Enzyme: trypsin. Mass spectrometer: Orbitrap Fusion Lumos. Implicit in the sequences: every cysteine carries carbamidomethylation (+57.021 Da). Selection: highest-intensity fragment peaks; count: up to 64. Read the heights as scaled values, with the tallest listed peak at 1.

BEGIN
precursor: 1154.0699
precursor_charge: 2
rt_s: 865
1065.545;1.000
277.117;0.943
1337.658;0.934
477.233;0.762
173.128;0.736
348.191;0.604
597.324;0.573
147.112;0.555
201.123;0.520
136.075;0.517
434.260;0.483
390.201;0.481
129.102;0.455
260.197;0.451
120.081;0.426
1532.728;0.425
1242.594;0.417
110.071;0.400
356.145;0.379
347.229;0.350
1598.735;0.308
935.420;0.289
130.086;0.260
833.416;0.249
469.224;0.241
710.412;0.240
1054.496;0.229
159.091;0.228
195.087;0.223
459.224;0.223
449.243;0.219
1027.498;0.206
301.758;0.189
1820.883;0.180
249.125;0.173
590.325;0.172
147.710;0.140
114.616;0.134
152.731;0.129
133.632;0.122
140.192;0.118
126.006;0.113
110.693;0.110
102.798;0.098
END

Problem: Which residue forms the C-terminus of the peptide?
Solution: Lysine, K.

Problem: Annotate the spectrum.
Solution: 147.112: y1 +K, 260.197: y2 +L, 347.229: y3 +S, 434.260: y4 +S, 597.324: y5 +Y, 710.412: y6 +L, 1065.545: y9 +PEE, 1337.658: y12 +GQS, 201.123: b2 +SI, 348.191: b3 +F, 477.233: b4 +E, 590.325: b5 +L, 833.416: b7 +WG, 1027.498: b9 +HG, 1242.594: b11 +QS, 129.102: y1-18, 130.086: y1-17, 459.224: b4-18, 173.128: a2, 449.243: a4, 195.087: int. GH, 249.125: int. FE-28, 277.117: int. FE, 356.145: int. PEE, 390.201: int. IFE, 110.071: immonium H, 120.081: immonium F, 136.075: immonium Y, 159.091: immonium W

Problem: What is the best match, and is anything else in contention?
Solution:
#1 SIFELWGHGQSPEELYSSLK (confident, 99%)

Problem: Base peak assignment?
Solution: Identity of m/z 1065.545: y9 - the last 9 residues (PEELYSSLK), charge 1+.

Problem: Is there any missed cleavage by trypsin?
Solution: Missed cleavages: none.

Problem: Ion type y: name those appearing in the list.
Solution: y1, y2, y3, y4, y5, y6, y9 and y12.